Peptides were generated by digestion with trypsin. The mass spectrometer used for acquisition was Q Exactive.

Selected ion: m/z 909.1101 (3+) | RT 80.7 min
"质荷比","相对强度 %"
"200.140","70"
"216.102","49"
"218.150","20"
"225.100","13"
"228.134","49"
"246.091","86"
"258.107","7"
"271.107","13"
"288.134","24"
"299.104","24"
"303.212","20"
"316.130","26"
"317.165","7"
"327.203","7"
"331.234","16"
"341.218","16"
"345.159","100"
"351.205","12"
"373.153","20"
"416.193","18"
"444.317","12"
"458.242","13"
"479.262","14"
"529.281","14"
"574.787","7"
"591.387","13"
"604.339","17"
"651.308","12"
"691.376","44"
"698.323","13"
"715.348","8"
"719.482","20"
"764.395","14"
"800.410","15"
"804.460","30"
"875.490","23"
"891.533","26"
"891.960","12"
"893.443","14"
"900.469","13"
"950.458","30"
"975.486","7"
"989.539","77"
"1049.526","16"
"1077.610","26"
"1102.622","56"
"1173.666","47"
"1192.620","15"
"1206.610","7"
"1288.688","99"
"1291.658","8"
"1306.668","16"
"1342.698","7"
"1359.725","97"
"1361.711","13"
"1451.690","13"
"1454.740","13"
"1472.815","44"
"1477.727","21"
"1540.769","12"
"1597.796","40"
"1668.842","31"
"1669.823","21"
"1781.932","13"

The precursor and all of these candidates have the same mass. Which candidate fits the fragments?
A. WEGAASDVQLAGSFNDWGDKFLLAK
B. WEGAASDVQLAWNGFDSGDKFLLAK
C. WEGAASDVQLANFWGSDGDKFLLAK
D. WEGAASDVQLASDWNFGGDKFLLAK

A, namely WEGAASDVQLAGSFNDWGDKFLLAK.

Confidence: very strong
Marked peaks:
218.150 y2
331.234 y3
444.317 y4
591.387 y5
719.482 y6
891.533 y8
1077.610 y9
1192.620 y10
1306.668 y11
1540.769 y13
1597.796 y14
1668.842 y15
1781.932 y16
316.130 b2
373.153 b3
200.140 y2-H2O
1288.688 y11-H2O
288.134 a2
345.159 a3
258.107 int EGA
341.218 int VQL